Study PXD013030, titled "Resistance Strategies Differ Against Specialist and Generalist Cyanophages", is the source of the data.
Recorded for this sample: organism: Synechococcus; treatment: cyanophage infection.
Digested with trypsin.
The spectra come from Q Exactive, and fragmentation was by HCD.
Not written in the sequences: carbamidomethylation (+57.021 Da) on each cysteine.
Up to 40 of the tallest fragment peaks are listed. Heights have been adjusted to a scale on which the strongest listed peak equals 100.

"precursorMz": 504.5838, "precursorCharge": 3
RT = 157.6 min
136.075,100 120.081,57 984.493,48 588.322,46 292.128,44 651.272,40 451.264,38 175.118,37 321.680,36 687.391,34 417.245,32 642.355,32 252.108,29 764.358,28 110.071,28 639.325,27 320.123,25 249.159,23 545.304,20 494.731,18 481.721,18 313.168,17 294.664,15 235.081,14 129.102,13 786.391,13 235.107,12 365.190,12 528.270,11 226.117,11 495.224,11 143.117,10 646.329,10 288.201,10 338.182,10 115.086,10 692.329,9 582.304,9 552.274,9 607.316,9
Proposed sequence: YLNHPTFGMLYR
Chance of being right: 0.99
Also possible: none close
Modified residues: none
Chemical formula: C71H102N18O17S
Intensity explained: 45%
Precursor neutral mass: 1510.730 Da
Ion assignments:
- Imm-H, 110.07
- Imm-F, 120.08
- Imm-Y, 136.08
- y1, 175.12
- a2, 249.16
- internal-NH, 252.11
- y2, 338.18
- internal-LNH, 365.19
- y3, 451.26
- y9-H2O 2+, 552.27
- y4, 582.30
- y5, 639.33
- y6, 786.39
- y8, 984.49